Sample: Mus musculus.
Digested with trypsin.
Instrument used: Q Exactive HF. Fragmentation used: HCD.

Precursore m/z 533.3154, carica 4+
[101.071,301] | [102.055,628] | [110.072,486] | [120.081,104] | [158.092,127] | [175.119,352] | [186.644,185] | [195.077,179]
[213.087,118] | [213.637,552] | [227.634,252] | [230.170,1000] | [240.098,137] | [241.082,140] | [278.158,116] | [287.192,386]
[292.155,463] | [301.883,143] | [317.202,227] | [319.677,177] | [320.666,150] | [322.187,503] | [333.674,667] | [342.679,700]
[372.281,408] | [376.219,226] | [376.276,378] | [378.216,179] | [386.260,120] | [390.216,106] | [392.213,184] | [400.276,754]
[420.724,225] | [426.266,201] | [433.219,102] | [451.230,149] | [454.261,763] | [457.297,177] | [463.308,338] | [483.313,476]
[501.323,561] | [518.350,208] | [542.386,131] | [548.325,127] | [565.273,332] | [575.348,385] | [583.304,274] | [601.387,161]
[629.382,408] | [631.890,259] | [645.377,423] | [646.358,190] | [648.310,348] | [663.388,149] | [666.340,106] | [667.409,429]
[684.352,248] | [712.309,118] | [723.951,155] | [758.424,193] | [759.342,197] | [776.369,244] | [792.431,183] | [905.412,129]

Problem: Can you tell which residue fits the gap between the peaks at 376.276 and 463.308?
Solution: A difference of 87.032 is observed; it matches serine (S), residue mass 87.032.

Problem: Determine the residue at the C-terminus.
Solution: Lysine, i.e. K.

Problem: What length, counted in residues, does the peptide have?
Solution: A total of 13 residues.

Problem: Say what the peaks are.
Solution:
m/z 376.276: y1
m/z 463.308: y2
m/z 663.388: y4
m/z 792.431: y5
m/z 575.348: y6++
m/z 631.890: y7++
m/z 667.409: y8++
m/z 723.951: y9++
m/z 317.202: b1
m/z 454.261: b2
m/z 227.634: b2++
m/z 583.304: b3
m/z 292.155: b3++
m/z 684.352: b4
m/z 342.679: b4++
m/z 645.377: y4-H2O
m/z 646.358: y4-NH3
m/z 666.340: b4-H2O
m/z 333.674: b4-H2O++
m/z 390.216: b5-H2O++
m/z 426.266: a2
m/z 542.386: int AIK[+229.1629]
m/z 102.055: E immonium
m/z 110.072: H immonium
m/z 230.170: intact tag

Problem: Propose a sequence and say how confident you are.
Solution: [+229.1629]-SHETLAIK[+229.1629]EEASK[+229.1629] (firm, 99%)

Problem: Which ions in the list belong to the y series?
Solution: y1, y2, y4, y5, y6, y7, y8 and y9.

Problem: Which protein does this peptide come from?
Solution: Titin (Ttn, A2ASS6), residues 34778 to 34790.

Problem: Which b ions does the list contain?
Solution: b1, b2, b3 and b4.

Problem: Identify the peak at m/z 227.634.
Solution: m/z 227.634 = b2++; the first 2 residues (SH), charge 2+.